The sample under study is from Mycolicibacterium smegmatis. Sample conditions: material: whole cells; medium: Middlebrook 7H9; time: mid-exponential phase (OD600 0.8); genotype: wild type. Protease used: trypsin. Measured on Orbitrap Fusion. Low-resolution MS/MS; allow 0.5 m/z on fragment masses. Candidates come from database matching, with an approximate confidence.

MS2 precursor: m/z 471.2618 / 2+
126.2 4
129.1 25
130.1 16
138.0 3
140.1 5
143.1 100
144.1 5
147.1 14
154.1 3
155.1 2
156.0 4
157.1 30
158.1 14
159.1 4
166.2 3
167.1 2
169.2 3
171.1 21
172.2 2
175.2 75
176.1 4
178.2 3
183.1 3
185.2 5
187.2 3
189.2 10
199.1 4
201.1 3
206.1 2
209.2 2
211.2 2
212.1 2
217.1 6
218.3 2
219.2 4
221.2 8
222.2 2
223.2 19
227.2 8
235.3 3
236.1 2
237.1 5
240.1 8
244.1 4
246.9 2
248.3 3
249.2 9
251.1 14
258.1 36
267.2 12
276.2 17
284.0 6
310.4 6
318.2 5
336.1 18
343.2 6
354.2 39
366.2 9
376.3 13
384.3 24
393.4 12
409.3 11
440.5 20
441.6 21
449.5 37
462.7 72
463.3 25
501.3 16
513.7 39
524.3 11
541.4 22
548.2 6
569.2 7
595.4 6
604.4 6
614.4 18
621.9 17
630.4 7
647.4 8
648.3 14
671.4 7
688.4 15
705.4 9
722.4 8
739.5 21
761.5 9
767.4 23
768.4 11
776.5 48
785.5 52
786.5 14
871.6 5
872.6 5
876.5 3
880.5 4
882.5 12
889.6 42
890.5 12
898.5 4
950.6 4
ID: RPSVTPER, very high
Mods: none
Formula: C39H68N14O13
Monoisotopic mass: 940.5090 Da
Precursor error: +0.0 ppm
Backbone bonds with an ion: 4 of 7
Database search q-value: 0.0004
Stretches of unproven order: S3-T5, P6-E7
Ion assignments: y1 (175.2) | precursor-H2O++ (462.7) | y7 (785.5) | y1-H2O (157.1) | a1 (129.1) | b7 (767.4) | b5 (541.4) | a7 (739.5) | y6 (688.4) | y7 M+1 (786.5) | y7++ (393.4) | b5-NH3 (524.3) | y6-NH3 (671.4) | b2-NH3 (237.1)